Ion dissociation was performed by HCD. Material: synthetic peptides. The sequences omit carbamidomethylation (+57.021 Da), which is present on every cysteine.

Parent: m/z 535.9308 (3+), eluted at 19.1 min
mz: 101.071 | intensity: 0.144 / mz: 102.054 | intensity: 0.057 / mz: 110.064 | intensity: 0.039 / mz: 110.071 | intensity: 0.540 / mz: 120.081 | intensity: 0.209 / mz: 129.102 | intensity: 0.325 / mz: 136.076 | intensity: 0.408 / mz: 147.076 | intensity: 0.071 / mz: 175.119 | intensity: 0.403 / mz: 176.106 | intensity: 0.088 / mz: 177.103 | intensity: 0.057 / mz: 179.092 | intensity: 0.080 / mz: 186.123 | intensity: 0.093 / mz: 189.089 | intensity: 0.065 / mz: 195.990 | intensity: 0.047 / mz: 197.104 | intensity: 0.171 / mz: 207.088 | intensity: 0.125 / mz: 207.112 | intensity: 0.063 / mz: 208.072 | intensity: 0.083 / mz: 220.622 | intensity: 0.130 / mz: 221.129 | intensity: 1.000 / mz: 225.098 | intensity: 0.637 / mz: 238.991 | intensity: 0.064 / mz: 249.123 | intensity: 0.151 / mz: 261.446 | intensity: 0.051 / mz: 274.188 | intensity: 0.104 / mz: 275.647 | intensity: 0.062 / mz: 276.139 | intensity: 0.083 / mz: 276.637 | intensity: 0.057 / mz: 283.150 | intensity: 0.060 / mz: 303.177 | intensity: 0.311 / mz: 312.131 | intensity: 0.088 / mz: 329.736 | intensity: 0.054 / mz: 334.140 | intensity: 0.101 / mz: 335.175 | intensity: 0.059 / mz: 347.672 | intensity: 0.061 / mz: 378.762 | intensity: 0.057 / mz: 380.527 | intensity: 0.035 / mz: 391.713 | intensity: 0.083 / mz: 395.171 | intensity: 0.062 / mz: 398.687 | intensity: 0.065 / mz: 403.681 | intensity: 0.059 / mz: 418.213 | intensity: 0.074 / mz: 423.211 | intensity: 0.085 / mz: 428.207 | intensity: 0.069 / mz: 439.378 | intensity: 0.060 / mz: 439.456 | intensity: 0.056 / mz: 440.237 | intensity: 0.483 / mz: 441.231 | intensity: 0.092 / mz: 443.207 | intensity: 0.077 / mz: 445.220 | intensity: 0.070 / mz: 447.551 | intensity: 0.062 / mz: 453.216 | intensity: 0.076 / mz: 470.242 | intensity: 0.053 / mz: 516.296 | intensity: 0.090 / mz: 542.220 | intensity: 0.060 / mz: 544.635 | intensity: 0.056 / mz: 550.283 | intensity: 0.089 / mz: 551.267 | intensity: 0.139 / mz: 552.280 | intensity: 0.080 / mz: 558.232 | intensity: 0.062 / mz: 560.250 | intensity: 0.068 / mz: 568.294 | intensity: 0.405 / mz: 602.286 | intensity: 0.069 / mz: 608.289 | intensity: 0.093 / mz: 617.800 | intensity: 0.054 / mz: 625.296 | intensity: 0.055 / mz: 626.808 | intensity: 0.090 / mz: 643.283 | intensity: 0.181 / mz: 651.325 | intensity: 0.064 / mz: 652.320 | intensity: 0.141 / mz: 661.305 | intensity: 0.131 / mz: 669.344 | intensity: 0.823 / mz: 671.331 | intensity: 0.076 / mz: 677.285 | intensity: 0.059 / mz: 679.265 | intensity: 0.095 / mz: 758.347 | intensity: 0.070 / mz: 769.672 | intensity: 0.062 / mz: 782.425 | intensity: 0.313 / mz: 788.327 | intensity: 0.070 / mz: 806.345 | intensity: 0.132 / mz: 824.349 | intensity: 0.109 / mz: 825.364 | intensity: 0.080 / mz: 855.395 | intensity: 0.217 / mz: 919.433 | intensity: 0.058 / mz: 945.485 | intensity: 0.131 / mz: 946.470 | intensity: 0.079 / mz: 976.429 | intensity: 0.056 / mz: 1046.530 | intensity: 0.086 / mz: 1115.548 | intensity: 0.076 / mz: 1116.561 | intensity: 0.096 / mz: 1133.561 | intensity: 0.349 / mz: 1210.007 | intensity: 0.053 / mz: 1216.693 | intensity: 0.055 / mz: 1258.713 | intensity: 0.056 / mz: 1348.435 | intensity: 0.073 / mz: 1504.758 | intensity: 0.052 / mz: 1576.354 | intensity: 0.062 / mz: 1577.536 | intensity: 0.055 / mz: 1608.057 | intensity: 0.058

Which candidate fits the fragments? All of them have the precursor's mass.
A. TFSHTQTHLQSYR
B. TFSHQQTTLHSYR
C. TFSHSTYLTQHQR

The peptide is TFSHSTYLTQHQR (C).

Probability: 0.99
Fragment ions: y1+ +R at 175.119 | y2+ +Q at 303.177 | y3+ +H at 440.237 | y3++ at 220.622 | y4+ +Q at 568.294 | y5+ +T at 669.344 | y5++ at 335.175 | y6+ +L at 782.425 | y6++ at 391.713 | y7+ +Y at 945.485 | y8+ +T at 1046.530 | y9+ +S at 1133.561 | y12+ +FSH at 1504.758 | b2+ +TF at 249.123 | b5+ +SHS at 560.250 | b6+ +T at 661.305 | b7+ +Y at 824.349 | b11++ at 652.320 | y3-NH3+ at 423.211 | y4-H2O+ at 550.283 | y4-NH3+ at 551.267 | y4-NH3++ at 276.139 | y5-H2O+ at 651.325 | y9-H2O+ at 1115.548 | y9-NH3+ at 1116.561 | y10-H2O++ at 626.808 | b6-H2O+ at 643.283 | b7-H2O+ at 806.345 | b7-H2O++ at 403.681 | b8-H2O+ at 919.433 | a2+ at 221.129 | ST internal at 189.089 | SH-CO internal at 197.104 | SH-H2O internal at 207.088 | SH internal at 225.098 | SHS internal at 312.131 | imm Q at 101.071 | imm H at 110.071 | imm F at 120.081 | imm Y at 136.076